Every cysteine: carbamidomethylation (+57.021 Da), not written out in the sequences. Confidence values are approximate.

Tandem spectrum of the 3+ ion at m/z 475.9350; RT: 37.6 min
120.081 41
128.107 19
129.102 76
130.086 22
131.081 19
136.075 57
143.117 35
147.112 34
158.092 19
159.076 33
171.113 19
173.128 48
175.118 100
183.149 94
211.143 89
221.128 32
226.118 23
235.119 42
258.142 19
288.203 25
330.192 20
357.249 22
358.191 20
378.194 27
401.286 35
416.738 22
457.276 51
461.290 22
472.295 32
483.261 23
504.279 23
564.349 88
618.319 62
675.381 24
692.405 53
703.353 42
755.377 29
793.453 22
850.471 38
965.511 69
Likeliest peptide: HPIIPIHNSLER
Probability correct: 0.99
Elemental formula: C64H104N20O17
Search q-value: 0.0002
Protein match: Pleckstrin homology domain-containing family A member 8 (Plekha8, Q80W71)
Organism: Mus musculus
Measured neutral mass: 1424.783 Da
What each peak is: y1-NH3 158.09; y1 175.12; b2 235.12; b3-H2O 330.19; y6²⁺ 378.19; b4 461.29; y8²⁺ 483.26; y4 504.28; y5 618.32; y6 755.38; y8 965.51

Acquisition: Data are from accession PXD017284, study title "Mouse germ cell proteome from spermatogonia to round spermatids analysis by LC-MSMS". Biological source: Mus musculus. Proteins were digested with trypsin. Spectra from Q Exactive HF, fragmentation method HCD.